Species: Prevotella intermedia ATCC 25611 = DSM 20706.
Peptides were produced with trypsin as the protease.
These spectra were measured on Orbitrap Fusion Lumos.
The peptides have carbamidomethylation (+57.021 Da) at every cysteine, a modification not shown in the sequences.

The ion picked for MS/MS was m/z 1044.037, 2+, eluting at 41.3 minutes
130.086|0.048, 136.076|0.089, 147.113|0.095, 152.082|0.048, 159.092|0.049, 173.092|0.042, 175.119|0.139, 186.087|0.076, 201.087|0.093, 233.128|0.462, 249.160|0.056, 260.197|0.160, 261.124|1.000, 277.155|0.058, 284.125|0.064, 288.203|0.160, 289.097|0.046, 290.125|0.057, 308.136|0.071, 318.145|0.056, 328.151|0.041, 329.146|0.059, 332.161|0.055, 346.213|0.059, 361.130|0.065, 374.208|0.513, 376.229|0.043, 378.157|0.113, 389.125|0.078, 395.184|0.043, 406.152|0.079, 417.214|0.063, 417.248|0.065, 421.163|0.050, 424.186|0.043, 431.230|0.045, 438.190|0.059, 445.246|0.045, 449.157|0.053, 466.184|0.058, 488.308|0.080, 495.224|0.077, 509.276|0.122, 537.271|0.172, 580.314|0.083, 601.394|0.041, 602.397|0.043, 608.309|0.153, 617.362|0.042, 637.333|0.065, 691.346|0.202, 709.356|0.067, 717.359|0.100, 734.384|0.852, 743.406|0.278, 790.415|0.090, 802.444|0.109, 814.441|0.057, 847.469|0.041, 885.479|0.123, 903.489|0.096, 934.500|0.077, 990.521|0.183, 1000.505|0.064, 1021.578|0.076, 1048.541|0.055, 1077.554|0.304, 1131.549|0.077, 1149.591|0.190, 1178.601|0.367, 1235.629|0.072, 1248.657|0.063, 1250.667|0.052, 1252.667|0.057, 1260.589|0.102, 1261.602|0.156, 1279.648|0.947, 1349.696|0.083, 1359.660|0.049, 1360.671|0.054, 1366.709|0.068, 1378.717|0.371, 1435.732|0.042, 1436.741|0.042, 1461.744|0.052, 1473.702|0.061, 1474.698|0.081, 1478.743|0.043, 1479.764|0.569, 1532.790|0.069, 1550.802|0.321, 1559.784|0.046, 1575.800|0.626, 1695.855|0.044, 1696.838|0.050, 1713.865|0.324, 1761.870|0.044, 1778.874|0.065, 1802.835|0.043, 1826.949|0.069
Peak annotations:
175.119 y1 +R
288.203 y2 +L
417.248 y3 +E
617.362 y5 +TV
802.444 y7 +GQ
903.489 y8 +T
990.521 y9 +S
1077.554 y10 +S
1178.601 y11 +T
1279.648 y12 +T
1378.717 y13 +V
1479.764 y14 +T
1550.802 y15 +A
1713.865 y16 +Y
1826.949 y17 +I
261.124 b2 +PY
374.208 b3 +I
537.271 b4 +Y
608.309 b5 +A
709.356 b6 +T
885.479 y8-18
1461.744 y14-18
1532.790 y15-18
1695.855 y16-18
1696.838 y16-17
691.346 b6-18
790.415 b7-18
233.128 a2
346.213 a3
509.276 a4
580.314 a5
173.092 int(AT)
186.087 int(GQ)
249.160 int(YI-28)
277.155 int(YI)
136.076 immonium Y
Possible peptides:
1. PYIYATVTTSSTGQTVELR | high
Mods: none
Monoisotopic mass: 2086.0582 Da
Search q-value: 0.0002
Measured neutral mass: 2086.059 Da
Residues whose order the peaks leave open: P1-Y2, G13-Q14, T15-V16